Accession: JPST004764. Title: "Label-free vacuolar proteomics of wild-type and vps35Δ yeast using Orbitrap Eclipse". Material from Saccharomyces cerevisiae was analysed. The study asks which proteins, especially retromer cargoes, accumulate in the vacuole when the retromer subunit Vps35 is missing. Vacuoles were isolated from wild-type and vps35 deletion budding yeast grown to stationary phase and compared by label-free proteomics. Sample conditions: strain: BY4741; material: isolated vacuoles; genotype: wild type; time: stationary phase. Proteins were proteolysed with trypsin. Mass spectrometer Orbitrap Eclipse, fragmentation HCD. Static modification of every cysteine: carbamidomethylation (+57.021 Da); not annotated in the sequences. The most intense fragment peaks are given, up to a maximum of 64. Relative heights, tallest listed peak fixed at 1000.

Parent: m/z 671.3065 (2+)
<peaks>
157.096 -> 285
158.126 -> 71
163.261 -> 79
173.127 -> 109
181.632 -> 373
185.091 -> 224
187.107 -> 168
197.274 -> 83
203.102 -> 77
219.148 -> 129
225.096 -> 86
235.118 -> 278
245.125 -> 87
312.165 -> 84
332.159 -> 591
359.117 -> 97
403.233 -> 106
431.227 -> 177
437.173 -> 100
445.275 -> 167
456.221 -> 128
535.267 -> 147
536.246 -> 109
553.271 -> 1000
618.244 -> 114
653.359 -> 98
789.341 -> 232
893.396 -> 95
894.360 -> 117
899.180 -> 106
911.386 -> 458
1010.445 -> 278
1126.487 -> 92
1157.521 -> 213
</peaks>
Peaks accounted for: 456.22: y4+, 553.27: y5+ +P, 911.39: y8+ +NED, 1010.45: y9+ +V, 1157.52: y10+ +F, 185.09: b2+ +SP, 332.16: b3+ +F, 431.23: b4+ +V, 789.34: b7+ +NED, 535.27: y5-H2O+, 536.25: y5-NH3+, 894.36: y8-NH3+, 157.10: a2+, 403.23: a4+, 225.10: internal HS, 235.12: internal PH, 359.12: internal NED
Peptide matches: {"SPFVNEDPHSNV": "fairly high"}
Modified residues: none | Elemental formula: C58H84N16O21 | Monoisotopic mass: 1340.5997 Da | Error: -0.9 ppm | Matched intensity: 69% | Backbone bonds with an ion: 5 of 11 | Source protein: cAMP-dependent protein kinase regulatory subunit (BCY1, P07278) | Protein positions: 89-100 | Species: Saccharomyces cerevisiae | Cleavage: one end was not made by the enzyme | Stretches of unproven order: S1-P2, N5-D7, H9-V12